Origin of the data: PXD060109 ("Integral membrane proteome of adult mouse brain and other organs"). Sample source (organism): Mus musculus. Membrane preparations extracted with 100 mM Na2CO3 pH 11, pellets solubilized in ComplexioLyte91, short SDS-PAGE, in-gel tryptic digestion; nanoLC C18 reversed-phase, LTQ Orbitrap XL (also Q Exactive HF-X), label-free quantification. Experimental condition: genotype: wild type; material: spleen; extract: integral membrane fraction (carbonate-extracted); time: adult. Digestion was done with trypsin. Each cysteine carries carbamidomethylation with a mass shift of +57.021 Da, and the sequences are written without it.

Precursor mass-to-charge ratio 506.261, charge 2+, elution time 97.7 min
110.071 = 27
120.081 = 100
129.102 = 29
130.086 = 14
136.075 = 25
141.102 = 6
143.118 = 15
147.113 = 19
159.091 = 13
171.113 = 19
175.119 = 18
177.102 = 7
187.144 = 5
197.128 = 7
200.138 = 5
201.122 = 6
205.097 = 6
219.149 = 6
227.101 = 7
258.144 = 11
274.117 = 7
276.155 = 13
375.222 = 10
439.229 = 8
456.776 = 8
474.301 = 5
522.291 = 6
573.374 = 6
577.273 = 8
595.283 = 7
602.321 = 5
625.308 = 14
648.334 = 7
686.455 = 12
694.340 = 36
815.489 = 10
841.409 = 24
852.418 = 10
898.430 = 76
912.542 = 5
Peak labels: 147.113 -> y1 +K, 276.155 -> y2 +E, 375.222 -> y3 +V, 522.291 -> y4 +F, 694.340 -> y6 +GS(fo), 841.409 -> y7 +F, 898.430 -> y8 +G, 171.113 -> b2 +IG, 129.102 -> y1-H2O, 130.086 -> y1-NH3, 258.144 -> y2-H2O, 143.118 -> a2, 177.102 -> internal GF-CO, 205.097 -> internal GF, 120.081 -> imm F
Proposed peptide: IGFGS(fo)FVEK (probable, 85%); else other (outside chance, 15%)
Chemical formula: C48H70N10O14 | Backbone bonds with an ion: 7 of 8 | Precursor neutral mass: 1010.507 Da